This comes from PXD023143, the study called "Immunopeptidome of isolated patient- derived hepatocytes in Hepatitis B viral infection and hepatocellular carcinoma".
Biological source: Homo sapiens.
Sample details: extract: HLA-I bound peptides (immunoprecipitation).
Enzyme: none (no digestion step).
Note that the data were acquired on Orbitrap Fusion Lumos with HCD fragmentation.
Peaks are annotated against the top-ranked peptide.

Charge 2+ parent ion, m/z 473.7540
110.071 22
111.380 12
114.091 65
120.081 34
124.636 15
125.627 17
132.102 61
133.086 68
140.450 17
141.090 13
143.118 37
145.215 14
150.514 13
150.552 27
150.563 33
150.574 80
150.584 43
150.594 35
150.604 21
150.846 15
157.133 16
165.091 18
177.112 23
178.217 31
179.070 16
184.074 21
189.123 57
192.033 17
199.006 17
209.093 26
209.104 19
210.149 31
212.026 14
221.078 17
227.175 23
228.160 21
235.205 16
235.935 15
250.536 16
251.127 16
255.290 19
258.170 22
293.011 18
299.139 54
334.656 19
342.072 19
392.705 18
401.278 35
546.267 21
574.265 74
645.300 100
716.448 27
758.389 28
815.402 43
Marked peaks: b6 = 645.300, b5 = 574.265, y1-H2O = 114.091, y1 = 132.102, y2 = 189.123, b8 = 815.402, b7 = 758.389, b2 = 209.093, H immonium = 110.071, a5 = 546.267
Suggested sequence: (-17.03)-QPDLHAIGL
Match probability: 75%
Other contenders: NAM(+15.99)LAGAIGI (10%); something else (15%)